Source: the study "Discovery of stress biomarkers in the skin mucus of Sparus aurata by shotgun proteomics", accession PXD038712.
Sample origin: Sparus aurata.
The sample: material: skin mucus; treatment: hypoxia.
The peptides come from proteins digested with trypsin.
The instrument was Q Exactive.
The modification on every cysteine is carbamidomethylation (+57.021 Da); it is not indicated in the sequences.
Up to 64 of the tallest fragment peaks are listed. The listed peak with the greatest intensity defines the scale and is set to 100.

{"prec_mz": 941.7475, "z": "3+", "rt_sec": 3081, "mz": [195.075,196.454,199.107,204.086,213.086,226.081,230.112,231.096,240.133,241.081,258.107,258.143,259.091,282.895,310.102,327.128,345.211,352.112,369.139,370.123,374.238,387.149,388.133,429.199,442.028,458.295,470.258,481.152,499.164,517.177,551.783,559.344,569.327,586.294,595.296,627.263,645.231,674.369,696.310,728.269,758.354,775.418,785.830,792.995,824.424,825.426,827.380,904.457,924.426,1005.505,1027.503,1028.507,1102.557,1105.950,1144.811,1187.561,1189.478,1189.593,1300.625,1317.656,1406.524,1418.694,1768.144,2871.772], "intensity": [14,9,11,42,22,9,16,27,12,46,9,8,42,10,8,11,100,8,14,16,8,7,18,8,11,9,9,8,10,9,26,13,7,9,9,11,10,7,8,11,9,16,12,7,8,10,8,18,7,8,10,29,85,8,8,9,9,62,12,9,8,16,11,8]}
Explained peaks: 199.11 [internal-PT] | 230.11 [internal-QT] | 231.10 [a2] | 241.08 [b2-H2O] | 258.11 [internal-EQ] | 259.09 [b2] | 345.21 [y3] | 369.14 [internal-EEQ-H2O] | 370.12 [b3-H2O] | 387.15 [internal-EEQ] | 388.13 [b3] | 429.20 [internal-PTET] | 458.30 [y4] | 499.16 [b4-H2O] | 517.18 [b4] | 551.78 [y10^2+] | 559.34 [y5] | 586.29 [y11-H2O^2+] | 595.30 [y11^2+] | 645.23 [b5] | 674.37 [y6] | 728.27 [b6-H2O] | 775.42 [y7] | 904.46 [y8] | 1005.51 [y9] | 1102.56 [y10] | 1189.59 [y11] | 1300.63 [y12-NH3] | 1317.66 [y12] | 1418.69 [y13]
Sequence: EEEEQTDETANETQSPTETDTLPTK
Estimated confidence: confident, 99%
Monoisotopic mass: 2822.2101 Da
Mass error: +3.7 ppm
Matched intensity: 64%
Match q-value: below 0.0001
Neutral mass: 2822.221 Da
Order not shown by the fragments: T6-E12, P23-K25